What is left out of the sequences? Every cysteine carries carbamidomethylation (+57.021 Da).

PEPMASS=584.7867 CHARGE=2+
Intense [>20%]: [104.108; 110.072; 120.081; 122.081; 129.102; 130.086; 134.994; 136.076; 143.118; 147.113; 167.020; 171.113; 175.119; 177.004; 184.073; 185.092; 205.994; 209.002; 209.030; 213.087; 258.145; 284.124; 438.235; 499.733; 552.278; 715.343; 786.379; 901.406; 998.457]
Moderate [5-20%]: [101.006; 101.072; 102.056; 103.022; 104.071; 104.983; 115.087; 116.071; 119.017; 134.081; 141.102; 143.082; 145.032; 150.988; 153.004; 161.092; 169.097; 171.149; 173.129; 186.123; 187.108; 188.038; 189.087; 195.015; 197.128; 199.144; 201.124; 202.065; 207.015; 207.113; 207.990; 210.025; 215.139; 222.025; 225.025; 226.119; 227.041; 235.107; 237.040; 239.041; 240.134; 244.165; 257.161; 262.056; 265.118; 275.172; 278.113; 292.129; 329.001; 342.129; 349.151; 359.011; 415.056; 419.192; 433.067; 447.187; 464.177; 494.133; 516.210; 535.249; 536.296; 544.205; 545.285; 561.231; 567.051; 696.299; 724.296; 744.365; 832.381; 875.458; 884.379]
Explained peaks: 147.113 y1 +K; 275.172 y2 +Q; 438.235 y3 +Y; 552.278 y4 +N; 715.343 y5 +Y; 786.379 y6 +A; 901.406 y7 +D; 998.457 y8 +P; 499.733 y8++; 171.113 b2 +AV; 129.102 y1-H2O; 130.086 y1-NH3; 257.161 y2-H2O; 258.145 y2-NH3; 535.249 y4-NH3; 884.379 y7-NH3; 143.118 a2; 284.124 PDA internal; 349.151 AYN internal; 447.187 PDAY internal; 464.177 DAYN internal; 561.231 PDAYN internal; 724.296 PDAYNY internal; 101.072 imm Q; 136.076 imm Y
Sequences that fit:
#1 AVPDAYNYQK - 0.99
Formula: C53H77N13O17
Calculated monoisotopic mass: 1167.5560 Da
Precursor error: +2.4 ppm
Matched intensity: 39%
Cleavages seen: 8 of 9
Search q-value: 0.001
Neutral mass: 1167.559 Da
Order taken from the database: A1-V2

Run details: The sample originates from Macrostomum lignano. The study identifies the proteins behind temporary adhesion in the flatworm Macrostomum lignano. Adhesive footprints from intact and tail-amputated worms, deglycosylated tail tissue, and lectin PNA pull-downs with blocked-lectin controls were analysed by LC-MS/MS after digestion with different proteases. Sample details: strain: DV1. Protease for the digest: trypsin. Fragmentation was carried out by HCD, with Q Exactive as the instrument.